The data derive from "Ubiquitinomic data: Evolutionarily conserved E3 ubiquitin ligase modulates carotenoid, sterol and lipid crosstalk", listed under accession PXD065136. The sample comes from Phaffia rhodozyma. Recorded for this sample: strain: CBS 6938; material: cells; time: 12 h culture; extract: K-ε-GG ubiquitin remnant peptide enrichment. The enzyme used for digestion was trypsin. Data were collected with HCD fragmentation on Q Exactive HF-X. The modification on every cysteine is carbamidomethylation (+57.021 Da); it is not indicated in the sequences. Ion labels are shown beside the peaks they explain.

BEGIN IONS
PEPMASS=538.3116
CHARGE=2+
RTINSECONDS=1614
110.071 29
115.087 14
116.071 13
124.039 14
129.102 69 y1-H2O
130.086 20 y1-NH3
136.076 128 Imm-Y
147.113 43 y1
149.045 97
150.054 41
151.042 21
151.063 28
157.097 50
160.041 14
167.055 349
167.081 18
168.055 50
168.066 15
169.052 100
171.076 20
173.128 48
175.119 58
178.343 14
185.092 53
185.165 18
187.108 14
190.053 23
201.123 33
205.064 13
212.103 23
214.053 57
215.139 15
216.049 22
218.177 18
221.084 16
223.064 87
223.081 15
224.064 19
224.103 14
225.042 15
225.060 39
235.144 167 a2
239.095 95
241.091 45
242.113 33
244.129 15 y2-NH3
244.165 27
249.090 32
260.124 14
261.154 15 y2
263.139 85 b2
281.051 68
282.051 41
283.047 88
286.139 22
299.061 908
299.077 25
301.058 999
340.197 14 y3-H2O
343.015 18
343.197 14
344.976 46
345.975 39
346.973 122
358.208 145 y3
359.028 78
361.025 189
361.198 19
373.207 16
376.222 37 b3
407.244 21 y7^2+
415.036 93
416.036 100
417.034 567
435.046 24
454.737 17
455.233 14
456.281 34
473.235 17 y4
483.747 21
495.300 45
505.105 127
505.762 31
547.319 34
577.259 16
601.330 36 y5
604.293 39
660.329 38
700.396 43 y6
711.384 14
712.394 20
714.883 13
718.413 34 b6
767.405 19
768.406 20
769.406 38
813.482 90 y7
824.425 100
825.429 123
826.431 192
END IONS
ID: YVLVKDPNK
Probability: 90%
Modifications: none
Molecular formula: C50H82N12O14
Intensity explained: 14%
Backbone bonds with an ion: 7 of 8
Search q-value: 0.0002
From protein: Eukaryotic translation initiation factor 3 subunit D (A0A0F7SMQ5)
Residues: 535-543